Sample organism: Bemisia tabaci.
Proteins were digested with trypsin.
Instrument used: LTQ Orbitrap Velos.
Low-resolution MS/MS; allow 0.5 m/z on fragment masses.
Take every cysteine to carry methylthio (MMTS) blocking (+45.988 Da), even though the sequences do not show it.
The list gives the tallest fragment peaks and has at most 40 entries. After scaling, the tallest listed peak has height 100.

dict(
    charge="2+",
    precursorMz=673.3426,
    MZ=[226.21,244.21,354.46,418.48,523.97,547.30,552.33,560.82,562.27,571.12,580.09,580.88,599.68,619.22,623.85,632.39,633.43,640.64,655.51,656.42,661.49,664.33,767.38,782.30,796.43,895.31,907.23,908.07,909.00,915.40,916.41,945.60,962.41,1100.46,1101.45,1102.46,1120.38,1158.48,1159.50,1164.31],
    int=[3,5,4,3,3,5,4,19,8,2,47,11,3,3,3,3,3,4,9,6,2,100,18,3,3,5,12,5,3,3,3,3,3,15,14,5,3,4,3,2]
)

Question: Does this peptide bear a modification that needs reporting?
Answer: Negative.

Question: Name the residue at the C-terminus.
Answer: Lysine, i.e. K.

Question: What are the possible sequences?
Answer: QPPQQGYEATVK (near certain, 99%)

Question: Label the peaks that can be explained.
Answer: 547.30 y5; 767.38 y7; 895.31 y8; 1120.38 y10; 560.82 y10++; 226.21 b2; 1100.46 b10; 562.27 b5-NH3; 619.22 b6-NH3; 782.30 b7-NH3; 664.33 precursor-H2O++